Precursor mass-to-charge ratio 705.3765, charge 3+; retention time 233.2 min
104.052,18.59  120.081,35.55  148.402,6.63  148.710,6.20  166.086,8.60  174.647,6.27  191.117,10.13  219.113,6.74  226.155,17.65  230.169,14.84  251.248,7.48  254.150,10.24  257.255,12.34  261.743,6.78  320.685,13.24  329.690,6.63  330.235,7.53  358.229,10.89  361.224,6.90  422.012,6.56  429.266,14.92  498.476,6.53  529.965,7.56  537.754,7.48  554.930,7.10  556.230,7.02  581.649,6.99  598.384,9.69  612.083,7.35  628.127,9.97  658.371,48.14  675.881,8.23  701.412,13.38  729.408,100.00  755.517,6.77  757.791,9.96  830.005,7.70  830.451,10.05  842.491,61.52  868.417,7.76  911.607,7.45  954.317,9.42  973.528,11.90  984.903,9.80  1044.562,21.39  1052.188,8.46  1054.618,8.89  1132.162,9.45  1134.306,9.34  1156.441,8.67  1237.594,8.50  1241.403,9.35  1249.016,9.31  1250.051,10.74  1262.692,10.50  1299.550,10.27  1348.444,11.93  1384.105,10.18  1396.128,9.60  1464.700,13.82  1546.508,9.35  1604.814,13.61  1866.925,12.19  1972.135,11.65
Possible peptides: {"(tmt)-QATQALMAFASASGLGTIF": 0.99}
Mods: a TMT 6/10/11-plex tag on the N-terminus; Formula: C92[13C]4H153N22[15N]O28S; Cleavages seen: 8 of 18; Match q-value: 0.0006; Source protein: MICOS complex subunit MIC60 (MGAL_10B032260, A0A8B6F587); Protein positions: 697-715; Taxon: Mytilus galloprovincialis; Observed mass: 2113.108 Da
Annotated peaks: b5 729.408, b6 842.491, b4 658.371, F immonium 120.081, b8 1044.562, M immonium 104.052, b2 429.266, intact tag 230.169, a5 701.412, b7 973.528, b1 358.229, int. AF-28 191.117, y1 166.086, a1 330.235, int. AF 219.113

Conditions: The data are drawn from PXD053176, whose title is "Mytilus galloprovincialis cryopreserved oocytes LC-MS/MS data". The sample is from Mytilus galloprovincialis. Conditions of this sample: material: oocytes; multiplexed conditions: seawater control, DMSO 1.5 M, ethylene glycol 1.5 M, each cryoprotectant with flash freezing or monitored slow freezing; fraction: 8. Protease: trypsin. Note that the instrument was LTQ Orbitrap Elite.